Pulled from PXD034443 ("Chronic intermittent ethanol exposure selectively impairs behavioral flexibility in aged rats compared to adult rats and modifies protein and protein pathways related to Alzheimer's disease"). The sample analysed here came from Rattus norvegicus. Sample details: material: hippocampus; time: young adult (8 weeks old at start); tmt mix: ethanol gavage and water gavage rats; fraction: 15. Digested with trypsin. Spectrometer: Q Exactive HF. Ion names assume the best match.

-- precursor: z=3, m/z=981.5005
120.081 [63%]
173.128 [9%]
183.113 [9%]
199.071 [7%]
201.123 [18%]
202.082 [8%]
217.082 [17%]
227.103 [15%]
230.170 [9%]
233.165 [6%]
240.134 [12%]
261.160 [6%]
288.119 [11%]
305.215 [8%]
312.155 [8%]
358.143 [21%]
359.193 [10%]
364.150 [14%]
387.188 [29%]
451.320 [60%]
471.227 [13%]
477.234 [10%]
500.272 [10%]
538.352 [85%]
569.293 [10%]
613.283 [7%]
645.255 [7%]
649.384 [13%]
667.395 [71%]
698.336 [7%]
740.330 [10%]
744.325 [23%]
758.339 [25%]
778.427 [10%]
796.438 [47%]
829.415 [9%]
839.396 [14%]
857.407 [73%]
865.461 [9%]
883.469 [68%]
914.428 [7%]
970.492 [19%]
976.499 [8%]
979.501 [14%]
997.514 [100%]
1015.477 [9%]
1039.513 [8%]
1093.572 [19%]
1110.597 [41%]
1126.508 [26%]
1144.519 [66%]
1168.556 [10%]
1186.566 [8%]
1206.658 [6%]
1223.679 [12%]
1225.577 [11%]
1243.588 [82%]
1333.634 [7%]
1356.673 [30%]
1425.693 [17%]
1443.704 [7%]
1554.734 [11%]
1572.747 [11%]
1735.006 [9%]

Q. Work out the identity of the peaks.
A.
y1: 451.320
y2: 538.352
y3: 667.395
y4: 796.438
y5: 883.469
y6: 997.514
y7: 1110.597
y8: 1223.679
b2: 201.123
b4: 387.188
b6: 613.283
b7: 744.325
b8: 857.407
b9: 914.428
b10: 1015.477
b11: 1144.519
b12: 1243.588
b13: 1356.673
b14: 1443.704
b15: 1572.747
y3-H2O: 649.384
y4-H2O: 778.427
y5-H2O: 865.461
y6-H2O: 979.501
y7-NH3: 1093.572
y8-NH3: 1206.658
b2-H2O: 183.113
b3-H2O: 240.134
b8-H2O: 839.396
b11-H2O: 1126.508
b12-H2O: 1225.577
b14-H2O: 1425.693
b15-H2O: 1554.734
a2: 173.128
a4: 359.193
a8: 829.415
SE-H2O internal: 199.071
NS internal: 202.082
SE internal: 217.082
EP internal: 227.103
FL-CO internal: 233.165
FL internal: 261.160
TGE internal: 288.119
PEM internal: 358.143
SEF internal: 364.150
PEMI internal: 471.227
ISEF internal: 477.234
immonium F: 120.081
intact tag: 305.215

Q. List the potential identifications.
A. VTGEPEMIGTEVISEFLINSEESK[+304.2071] (prob. 99%)

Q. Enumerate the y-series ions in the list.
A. y1, y2, y3, y4, y5, y6, y7 and y8.

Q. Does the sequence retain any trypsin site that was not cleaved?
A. The peptide contains none.